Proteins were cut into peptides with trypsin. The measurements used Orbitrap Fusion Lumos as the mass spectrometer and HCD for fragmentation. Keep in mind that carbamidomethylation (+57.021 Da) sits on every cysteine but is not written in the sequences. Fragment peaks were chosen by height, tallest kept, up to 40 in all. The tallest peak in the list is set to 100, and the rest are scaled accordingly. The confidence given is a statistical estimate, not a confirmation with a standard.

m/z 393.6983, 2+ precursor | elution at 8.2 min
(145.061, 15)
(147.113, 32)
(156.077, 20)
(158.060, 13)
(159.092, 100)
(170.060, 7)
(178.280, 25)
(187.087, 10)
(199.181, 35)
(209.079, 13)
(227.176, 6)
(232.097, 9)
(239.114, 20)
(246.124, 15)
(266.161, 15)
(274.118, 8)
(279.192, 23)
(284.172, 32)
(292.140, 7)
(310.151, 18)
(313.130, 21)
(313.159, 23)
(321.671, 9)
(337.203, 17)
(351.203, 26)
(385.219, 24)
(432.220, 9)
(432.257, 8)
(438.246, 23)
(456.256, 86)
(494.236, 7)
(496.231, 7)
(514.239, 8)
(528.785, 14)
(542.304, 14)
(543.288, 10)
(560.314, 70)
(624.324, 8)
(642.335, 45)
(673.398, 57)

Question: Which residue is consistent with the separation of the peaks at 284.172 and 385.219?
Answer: The difference is 101.047, which corresponds to threonine (T), residue mass 101.048.

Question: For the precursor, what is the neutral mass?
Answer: It comes to 785.382 Da, via (m/z − 1.00728) × 2.

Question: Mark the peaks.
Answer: 147.113 is y1; 284.172 is y2; 385.219 is y3; 456.256 is y4; 642.335 is y5; 321.671 is y5^2+; 145.061 is b2; 266.161 is y2-H2O; 438.246 is y4-H2O; 624.324 is y5-H2O; 313.159 is y5-NH3^2+; 313.130 is b3-H2O; 239.114 is internal TH; 246.124 is internal SW-CO; 274.118 is internal SW; 292.140 is internal ATH-H2O; 310.151 is internal ATH; 496.231 is internal WATH; 159.092 is immonium W

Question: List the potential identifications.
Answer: GSWATHK - very high, 99%